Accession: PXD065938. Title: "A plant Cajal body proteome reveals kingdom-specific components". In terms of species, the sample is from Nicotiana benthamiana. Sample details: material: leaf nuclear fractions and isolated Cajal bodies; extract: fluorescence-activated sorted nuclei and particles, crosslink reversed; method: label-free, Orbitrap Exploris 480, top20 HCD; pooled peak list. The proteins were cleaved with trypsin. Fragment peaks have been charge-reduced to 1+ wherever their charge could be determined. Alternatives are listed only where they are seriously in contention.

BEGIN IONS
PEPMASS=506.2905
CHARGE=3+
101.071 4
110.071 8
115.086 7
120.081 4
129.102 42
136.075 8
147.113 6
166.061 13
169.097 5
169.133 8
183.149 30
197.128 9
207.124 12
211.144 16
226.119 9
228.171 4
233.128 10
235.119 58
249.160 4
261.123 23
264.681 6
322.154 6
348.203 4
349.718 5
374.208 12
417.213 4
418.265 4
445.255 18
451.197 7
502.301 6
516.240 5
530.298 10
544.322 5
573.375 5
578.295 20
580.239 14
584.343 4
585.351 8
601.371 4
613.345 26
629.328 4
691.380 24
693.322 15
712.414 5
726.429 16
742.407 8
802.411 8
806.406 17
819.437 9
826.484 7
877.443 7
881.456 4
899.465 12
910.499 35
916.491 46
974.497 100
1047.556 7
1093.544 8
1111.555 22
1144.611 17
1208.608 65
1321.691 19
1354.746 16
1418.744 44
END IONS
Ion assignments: 147.11 -> y1 +K | 418.27 -> y4 +GTI | 578.30 -> y5 +C[+57.0215] | 691.38 -> y6 +I | 819.44 -> y7 +Q | 916.49 -> y8 +P | 228.17 -> b2 +VK | 601.37 -> b5 +PYL | 349.72 -> b6 2+ +P | 826.48 -> b7 +Q | 129.10 -> y1-H2O | 802.41 -> y7-NH3 | 899.47 -> y8-NH3 | 211.14 -> b2-NH3 | 584.34 -> b5-NH3 | 573.38 -> a5 | 101.07 -> imm(Q) | 136.08 -> imm(Y)
Sequence: VKPYLPQIC[+57.0215]GTIK
Chance of being right: 0.99
Next best: none close
Mods: carbamidomethylation on C9
Error: +0.9 ppm
Measured neutral mass: 1515.850 Da